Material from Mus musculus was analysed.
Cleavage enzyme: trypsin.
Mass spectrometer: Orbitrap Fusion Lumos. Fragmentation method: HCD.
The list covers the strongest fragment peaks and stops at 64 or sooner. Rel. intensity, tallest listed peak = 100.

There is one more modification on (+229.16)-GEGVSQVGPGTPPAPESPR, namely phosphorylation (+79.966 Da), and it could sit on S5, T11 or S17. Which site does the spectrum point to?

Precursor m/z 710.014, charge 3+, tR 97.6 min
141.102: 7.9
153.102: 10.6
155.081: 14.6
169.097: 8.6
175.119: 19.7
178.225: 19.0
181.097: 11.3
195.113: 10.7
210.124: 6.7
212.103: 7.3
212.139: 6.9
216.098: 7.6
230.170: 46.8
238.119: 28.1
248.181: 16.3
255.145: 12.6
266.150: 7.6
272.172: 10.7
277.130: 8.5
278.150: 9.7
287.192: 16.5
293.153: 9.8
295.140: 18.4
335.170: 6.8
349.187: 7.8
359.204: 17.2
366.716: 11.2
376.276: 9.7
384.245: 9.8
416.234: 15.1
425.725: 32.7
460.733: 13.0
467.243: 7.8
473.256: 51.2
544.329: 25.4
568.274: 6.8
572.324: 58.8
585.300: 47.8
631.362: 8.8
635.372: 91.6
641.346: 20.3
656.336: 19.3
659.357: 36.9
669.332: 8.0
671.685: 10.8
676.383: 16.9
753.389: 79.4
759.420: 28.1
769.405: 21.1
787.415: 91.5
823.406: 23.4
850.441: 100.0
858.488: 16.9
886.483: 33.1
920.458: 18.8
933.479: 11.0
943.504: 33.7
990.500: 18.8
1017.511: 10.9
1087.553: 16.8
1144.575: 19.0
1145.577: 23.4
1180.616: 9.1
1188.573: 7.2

The modification is located at T11, i.e. (+229.16)-GEGVSQVGPGT(+79.97)PPAPESPR. ion(s): b5+ at 659.357, b6+ at 787.415 and b8+ at 943.504 | fits: T11 | does not fit: S5. There is a fit between y5+ at 585.300, y7+ at 753.389 and y8+ at 850.441 and T11, and none between y5+ at 585.300, y7+ at 753.389 and y8+ at 850.441 and S17.

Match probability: 99%
Interpreted peaks: 141.102 internal-PA-CO | 155.081 internal-GP | 169.097 internal-PA | 175.119 y1+ | 195.113 internal-PP | 212.103 internal-GPG | 216.098 internal-SQ | 230.170 intact tag | 255.145 y2-NH3+ | 266.150 internal-PPA | 272.172 y2+ | 287.192 b1+ | 293.153 y5++ | 359.204 y3+ | 416.234 b2+ | 425.725 y8++ | 467.243 y9-H3PO4++ | 473.256 b3+ | 544.329 a4+ | 568.274 y5-NH3+ | 572.324 b4+ | 585.300 y5+ | 631.362 a5+ | 641.346 b5-H2O+ | 656.336 y6+ | 659.357 b5+ | 753.389 y7+ | 759.420 a6+ | 769.405 b6-H2O+ | 787.415 b6+ | 850.441 y8+ | 858.488 a7+ | 886.483 b7+ | 933.479 y9-H3PO4+ | 943.504 b8+ | 990.500 y10-H3PO4+ | 1087.553 y11-H3PO4+ | 1144.575 y12-H3PO4+ | 1145.577 y12-H3PO4+ 13C | 1180.616 b11-H3PO4+